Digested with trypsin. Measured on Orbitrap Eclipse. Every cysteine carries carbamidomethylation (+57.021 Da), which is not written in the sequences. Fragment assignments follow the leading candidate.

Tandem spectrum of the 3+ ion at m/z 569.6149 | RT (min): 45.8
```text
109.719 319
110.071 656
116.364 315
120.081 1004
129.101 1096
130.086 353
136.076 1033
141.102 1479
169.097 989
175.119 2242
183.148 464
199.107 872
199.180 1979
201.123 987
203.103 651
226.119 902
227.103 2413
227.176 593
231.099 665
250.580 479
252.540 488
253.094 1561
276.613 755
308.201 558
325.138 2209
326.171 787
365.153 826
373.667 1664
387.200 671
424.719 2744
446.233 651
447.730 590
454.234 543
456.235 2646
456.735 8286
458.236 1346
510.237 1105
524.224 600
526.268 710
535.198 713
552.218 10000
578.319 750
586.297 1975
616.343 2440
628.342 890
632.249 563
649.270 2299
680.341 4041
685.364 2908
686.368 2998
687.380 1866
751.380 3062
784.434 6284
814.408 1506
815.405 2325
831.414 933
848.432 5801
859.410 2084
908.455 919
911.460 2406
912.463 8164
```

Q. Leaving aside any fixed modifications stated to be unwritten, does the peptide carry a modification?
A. Yes. What should be reported: oxidation on M14.

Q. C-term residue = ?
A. R = arginine.

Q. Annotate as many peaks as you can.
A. 175.119 (y1 +R), 510.237 (y4 +TM(+15.99)S), 680.341 (y6 +GL), 751.380 (y7 +A), 848.432 (y8 +P), 424.719 (y8++), 578.319 (y11++ +PPL), 253.094 (b2 +DH), 552.218 (b5 +QGN), 276.613 (b5++), 649.270 (b6 +P), 325.138 (b6++), 373.667 (b7++ +P), 859.410 (b8 +L), 616.343 (y6-CH4SO), 687.380 (y7-CH4SO), 784.434 (y8-CH4SO), 831.414 (y8-NH3), 535.198 (b5-NH3), 632.249 (b6-NH3), 365.153 (b7-NH3++), 524.224 (a5), 226.119 (int PAG), 308.201 (int PPL), 110.071 (immonium H)

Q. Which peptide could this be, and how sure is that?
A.
* DHQGNPPLPAGLTM(+15.99)SR - near certain, 99%

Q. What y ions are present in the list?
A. y1, y4, y6, y7, y8 and y11.